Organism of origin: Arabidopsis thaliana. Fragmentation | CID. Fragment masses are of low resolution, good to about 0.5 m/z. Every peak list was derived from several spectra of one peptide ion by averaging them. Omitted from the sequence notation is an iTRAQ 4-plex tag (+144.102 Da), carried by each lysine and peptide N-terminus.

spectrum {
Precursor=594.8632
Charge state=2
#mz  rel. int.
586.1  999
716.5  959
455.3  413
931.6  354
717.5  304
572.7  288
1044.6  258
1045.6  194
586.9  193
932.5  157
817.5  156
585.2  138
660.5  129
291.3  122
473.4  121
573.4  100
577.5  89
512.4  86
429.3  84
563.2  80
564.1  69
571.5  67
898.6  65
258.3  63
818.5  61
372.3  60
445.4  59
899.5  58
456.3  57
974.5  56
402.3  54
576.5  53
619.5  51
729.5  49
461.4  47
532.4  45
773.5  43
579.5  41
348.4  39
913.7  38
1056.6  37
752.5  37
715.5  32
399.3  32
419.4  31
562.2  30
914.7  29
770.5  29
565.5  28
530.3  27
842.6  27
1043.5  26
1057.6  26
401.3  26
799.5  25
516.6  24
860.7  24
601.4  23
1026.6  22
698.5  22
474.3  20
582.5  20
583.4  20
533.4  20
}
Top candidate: LNTPSLQK (prob. 0.99)
PTMs: only the fixed ones
Elemental formula: C47[13C]6H93N13[15N]2O15
Theoretical neutral mass: 1187.7118 Da
Bonds covered: 7 of 7
Order taken from the database: none
Labelled peaks: b1 = 258.3, y1 = 291.3, b2 = 372.3, y2-18 = 401.3, y2-17 = 402.3, y2 = 419.4, a3 = 445.4, b3-18 = 455.3, b3 = 473.4, b3+i = 474.3, y3 = 532.4, y3+i = 533.4, precursor-18(2+) = 586.1, y4-18 = 601.4, y4 = 619.5, y5-18 = 698.5, y5 = 716.5, y5+i = 717.5, b6-18 = 752.5, b6 = 770.5, y6-18 = 799.5, y6 = 817.5, y6+i = 818.5, b7 = 898.6, y7-18 = 913.7, y7 = 931.6, y7+i = 932.5